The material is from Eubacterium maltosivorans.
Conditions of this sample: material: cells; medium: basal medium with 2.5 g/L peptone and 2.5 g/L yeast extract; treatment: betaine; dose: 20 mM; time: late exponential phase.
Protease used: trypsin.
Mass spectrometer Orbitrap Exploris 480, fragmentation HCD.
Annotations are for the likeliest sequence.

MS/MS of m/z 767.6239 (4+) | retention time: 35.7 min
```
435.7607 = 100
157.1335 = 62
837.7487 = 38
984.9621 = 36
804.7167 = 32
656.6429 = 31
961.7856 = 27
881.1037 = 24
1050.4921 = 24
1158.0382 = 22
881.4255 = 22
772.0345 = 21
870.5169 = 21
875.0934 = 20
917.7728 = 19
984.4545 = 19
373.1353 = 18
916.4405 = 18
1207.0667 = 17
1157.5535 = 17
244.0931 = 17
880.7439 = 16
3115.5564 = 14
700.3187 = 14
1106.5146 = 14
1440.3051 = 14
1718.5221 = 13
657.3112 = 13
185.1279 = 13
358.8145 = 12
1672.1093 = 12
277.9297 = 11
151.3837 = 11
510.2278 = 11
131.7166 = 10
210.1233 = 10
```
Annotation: a2 = 157.13, b2 = 185.13, internal DQ = 244.09, internal DQE = 373.14, y7(2+) = 435.76, y17(3+) = 656.64, y18(3+) = 700.32, y21(3+) = 804.72, y22(3+) = 837.75, y7 = 870.52, y23(3+) = 880.74, y25(3+) = 961.79, y17(2+) = 984.45, y17(2+)+i = 984.96, y19(2+) = 1106.51
First choice: AIDQEVVTLMHSTHMGC(pam)ASDPESILRR [doubtful, 35%]
Neutral mass: 3066.466 Da